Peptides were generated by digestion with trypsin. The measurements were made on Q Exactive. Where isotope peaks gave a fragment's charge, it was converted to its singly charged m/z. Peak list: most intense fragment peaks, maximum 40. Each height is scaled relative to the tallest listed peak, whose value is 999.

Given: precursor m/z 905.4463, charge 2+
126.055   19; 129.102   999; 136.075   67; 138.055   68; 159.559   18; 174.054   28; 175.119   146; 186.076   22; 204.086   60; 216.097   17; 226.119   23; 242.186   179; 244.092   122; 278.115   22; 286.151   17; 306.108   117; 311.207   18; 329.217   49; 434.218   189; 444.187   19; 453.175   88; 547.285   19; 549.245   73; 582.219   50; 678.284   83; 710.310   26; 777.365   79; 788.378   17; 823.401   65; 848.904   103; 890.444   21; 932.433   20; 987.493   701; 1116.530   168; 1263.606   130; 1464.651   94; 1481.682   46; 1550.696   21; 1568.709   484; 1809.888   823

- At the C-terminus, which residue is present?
  R, that is, arginine.

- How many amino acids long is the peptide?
  A total of 14 residues.

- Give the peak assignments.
  175.12 y1 +R; 434.22 y3 +MQ; 549.25 y4 +D; 678.28 y5 +E; 777.37 y6 +V; 890.44 y7 +L; 987.49 y8 +P; 1116.53 y9 +E; 1263.61 y10 +F; 1481.68 y11 +W[Dioxidation]; 1568.71 y12 +S; 848.90 y13(2+) +K; 242.19 b2 +LK; 329.22 b3 +S; 547.29 b4 +W[Dioxidation]; 823.40 b6 +FE; 286.15 y2-NH3; 1464.65 y11-NH3; 1550.70 y12-H2O; 311.21 b3-H2O; 1809.89 prec; 278.12 int(SW[Dioxidation]-CO); 306.11 int(SW[Dioxidation]); 453.18 int(SW[Dioxidation]F); 582.22 int(SW[Dioxidation]FE)

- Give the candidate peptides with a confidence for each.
  LKSW[Dioxidation]FEPLVEDMQR
P(correct): 0.90

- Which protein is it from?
  Apolipoprotein E (APOE, P02649), residues 279 to 292.